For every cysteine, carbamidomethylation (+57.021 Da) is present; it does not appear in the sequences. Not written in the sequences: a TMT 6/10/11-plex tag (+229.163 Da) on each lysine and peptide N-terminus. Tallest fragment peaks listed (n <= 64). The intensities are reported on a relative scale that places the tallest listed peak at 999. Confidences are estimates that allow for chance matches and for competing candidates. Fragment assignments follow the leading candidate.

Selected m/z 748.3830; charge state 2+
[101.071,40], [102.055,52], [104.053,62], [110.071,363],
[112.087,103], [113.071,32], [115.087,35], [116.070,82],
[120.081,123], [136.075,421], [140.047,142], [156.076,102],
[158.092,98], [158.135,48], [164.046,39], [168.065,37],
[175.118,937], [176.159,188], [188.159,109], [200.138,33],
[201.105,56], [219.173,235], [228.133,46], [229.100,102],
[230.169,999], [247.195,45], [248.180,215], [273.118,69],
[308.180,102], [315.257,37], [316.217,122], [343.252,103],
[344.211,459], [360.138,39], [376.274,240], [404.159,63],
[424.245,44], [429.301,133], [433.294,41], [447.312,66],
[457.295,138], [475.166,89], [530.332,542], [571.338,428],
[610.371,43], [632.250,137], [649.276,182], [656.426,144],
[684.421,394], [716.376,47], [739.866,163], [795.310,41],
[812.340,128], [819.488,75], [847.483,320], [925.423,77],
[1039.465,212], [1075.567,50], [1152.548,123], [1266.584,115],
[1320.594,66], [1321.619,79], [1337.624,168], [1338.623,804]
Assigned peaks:
mz,ion
104.053,imm. M
112.087,imm. R-NH3
136.075,imm. Y
158.092,y1-NH3
175.118,y1
200.138,int. IN-CO
201.105,int. PM-CO
228.133,int. IN
229.100,int. PM
230.169,cleaved tag
273.118,y2-NH3
316.217,a1
344.211,b1
360.138,int. PMM
404.159,y3-NH3
429.301,a2
457.295,b2
475.166,int. PMMD
571.338,b3
632.250,y5-NH3
649.276,y5
656.426,a4
684.421,b4
739.866,parent-NH3(2+)
795.310,y6-NH3
812.340,y6
819.488,a5
847.483,b5
925.423,y7
1039.465,y8
1075.567,b7
1152.548,y9
Leading candidate: NINIYPMMDR
How sure: 99%
Molecular formula: C62[13C]4H107N16[15N]O18S2
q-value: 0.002
Peptide ends: one end was not made by the enzyme
Stretches of unproven order: P6-M7, M8-D9

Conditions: Material from Nematostella vectensis was analysed. Sample conditions: material: decellularized mesoglea (extracellular matrix). The digest was prepared with trypsin. Note that the instrument was Q Exactive.